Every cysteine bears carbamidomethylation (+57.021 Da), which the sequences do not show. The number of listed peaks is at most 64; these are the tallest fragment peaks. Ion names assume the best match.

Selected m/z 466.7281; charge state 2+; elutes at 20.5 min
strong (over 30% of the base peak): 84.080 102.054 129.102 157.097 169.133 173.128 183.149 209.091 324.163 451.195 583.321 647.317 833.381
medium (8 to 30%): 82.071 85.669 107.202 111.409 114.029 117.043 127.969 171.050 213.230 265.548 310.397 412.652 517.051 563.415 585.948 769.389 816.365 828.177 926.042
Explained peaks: 102.054: imm E | 129.102: a2 | 157.097: b2 | 324.163: y5(2+) | 451.195: y3 | 583.321: y5-CH4SO | 647.317: y5 | 833.381: y7
Sequences that fit:
#1 VGEPVEM[+15.9949]R 99%
Mods: oxidation on M7 | Cleavages seen: 4 of 7 | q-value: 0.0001 | Residues whose order the peaks leave open: P4-V5, E6-R8

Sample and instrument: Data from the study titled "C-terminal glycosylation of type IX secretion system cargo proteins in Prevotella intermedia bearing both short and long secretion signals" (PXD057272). Organism(s): Prevotella intermedia ATCC 25611 = DSM 20706. The sample: strain: ATCC 25611; medium: brain-heart infusion and tryptic soy broth with hemin, vitamin K and cysteine; time: 24 h growth. The proteins underwent trypsin digestion. The spectra were recorded on Orbitrap Fusion Lumos.